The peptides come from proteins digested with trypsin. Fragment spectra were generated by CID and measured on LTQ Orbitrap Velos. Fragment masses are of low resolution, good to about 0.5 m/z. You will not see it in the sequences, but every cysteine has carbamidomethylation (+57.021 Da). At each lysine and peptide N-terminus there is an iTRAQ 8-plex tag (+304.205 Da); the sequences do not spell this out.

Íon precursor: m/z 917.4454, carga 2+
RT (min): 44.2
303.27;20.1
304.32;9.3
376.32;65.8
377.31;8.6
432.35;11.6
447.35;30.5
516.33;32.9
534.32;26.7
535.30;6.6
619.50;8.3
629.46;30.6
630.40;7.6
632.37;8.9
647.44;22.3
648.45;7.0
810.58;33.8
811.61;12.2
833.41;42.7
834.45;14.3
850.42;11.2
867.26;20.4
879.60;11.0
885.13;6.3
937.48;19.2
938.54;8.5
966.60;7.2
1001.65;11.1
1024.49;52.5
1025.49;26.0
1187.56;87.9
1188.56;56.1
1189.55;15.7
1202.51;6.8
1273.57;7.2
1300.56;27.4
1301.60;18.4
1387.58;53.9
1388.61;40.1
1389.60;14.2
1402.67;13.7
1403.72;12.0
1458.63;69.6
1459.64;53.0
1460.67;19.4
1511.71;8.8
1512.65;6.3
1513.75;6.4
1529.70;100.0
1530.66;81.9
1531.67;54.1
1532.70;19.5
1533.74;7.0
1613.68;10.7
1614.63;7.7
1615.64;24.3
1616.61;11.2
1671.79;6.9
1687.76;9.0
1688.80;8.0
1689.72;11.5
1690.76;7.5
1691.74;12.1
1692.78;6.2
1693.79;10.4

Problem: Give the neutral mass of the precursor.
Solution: The neutral mass is 1832.876 Da, from (m/z − 1.00728) × 2.

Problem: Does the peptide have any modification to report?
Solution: Yes, it has dioxidation on W8.

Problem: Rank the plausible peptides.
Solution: {"AASIYSSW(diox)AEEQR": "fairly high, 90%"}

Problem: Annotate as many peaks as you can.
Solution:
mz,ion
1187.56,y9
1458.63,y12
376.32,b1
1188.56,y9 iso1
1387.58,y11
1459.64,y12 iso1
1024.49,y8
833.41,y6-NH3
1388.61,y11 iso1
810.58,b5
516.33,b3-H2O
629.46,b4-H2O
447.35,b2
1300.56,y10
534.32,b3
1025.49,y8 iso1
647.44,b4
303.27,y2
937.48,y7
1301.60,y10 iso1
834.45,y6-NH3 iso1
1402.67,b10
811.61,b5 iso1
1403.72,b10 iso1
432.35,y3
850.42,y6
879.60,b6-H2O
632.37,y5
377.31,b1 iso1
938.54,y7 iso1
619.50,a4
966.60,b7-H2O
1273.57,b9
648.45,b4 iso1
1202.51,b8
535.30,b3 iso1
1513.75,b11-H2O

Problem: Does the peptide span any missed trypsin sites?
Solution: Count: 0.

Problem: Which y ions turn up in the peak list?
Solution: y2, y3, y5, y6, y7, y8, y9, y10, y11 and y12.

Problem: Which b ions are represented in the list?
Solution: b1, b2, b3, b4, b5, b8, b9 and b10.